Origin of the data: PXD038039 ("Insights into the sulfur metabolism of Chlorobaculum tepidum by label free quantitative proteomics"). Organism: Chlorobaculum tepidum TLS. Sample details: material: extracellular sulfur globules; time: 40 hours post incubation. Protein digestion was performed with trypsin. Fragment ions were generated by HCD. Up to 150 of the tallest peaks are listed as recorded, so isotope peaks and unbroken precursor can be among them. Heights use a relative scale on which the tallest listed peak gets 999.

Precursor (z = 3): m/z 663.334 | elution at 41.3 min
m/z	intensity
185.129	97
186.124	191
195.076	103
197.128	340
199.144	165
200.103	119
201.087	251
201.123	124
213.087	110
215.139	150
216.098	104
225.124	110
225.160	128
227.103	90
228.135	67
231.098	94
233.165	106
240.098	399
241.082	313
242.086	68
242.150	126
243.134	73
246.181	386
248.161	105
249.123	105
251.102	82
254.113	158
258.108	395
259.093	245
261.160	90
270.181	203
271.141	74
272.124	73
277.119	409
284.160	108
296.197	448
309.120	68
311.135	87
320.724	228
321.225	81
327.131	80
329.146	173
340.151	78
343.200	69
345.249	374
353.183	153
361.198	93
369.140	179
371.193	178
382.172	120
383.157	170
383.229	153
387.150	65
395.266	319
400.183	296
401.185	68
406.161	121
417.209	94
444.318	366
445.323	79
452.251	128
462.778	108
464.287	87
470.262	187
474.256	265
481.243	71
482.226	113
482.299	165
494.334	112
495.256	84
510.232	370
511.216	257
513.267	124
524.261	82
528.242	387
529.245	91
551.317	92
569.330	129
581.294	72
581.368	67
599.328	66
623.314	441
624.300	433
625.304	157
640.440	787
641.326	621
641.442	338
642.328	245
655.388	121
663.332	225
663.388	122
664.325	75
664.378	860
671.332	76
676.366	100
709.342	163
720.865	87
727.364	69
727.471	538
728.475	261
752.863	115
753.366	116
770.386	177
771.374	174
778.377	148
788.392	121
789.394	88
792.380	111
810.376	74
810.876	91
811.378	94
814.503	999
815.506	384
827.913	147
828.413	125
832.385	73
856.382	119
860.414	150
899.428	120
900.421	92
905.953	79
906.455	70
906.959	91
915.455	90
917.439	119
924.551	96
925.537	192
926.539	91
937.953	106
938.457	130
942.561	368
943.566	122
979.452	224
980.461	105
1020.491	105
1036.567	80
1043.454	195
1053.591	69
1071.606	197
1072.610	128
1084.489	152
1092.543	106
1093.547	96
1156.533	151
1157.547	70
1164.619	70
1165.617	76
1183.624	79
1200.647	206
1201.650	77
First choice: IGVVDYGKIFQM[Oxidation]M[Oxidation]PETK [high, 90%]
Molecular formula: C89H142N20O27S2 | Backbone bonds with an ion: 9 of 16 | Protein's organism: Chlorobaculum tepidum | Neutral mass: 1986.980 Da | Stretches of unproven order: G2-V3, G7-K8, F10-M13, P14-E15, T16-K17
Peak labels: y2 (248.161), b3 (270.181), y4 (474.256), p³⁺ (663.332), y11²⁺ (671.332), y12-CH4SO²⁺ (720.865), y12²⁺ (752.863), y12²⁺ iso1 (753.366), y13-CH4SO²⁺ (778.377), y13²⁺ (810.376), y13²⁺ iso1 (810.876), y13²⁺ iso2 (811.378), y7-CH4SO (832.385), y16-CH4SO²⁺ (905.953), y16-CH4SO²⁺ iso1 (906.455), y16-CH4SO²⁺ iso2 (906.959), y16²⁺ (937.953), y16²⁺ iso1 (938.457), y8-CH4SO (979.452), y8-CH4SO iso1 (980.461), y8 (1043.454), y9-CH4SO (1092.543), y9-CH4SO iso1 (1093.547), y9 (1156.533)
Probably co-isolated: QAAEQLFEEQSSPVVVVK, 3+, precursor 663.35. Ions: b2 (200.103), y2 (246.181), b3 (271.141), y3 (345.249), b4 (400.183), y4 (444.318), b5 (528.242), y6 (640.440), b6 (641.326), y7 (727.471), b7 (788.392), y8 (814.503), b8 (917.439), y9 (942.561), y10 (1071.606), y11 (1200.647)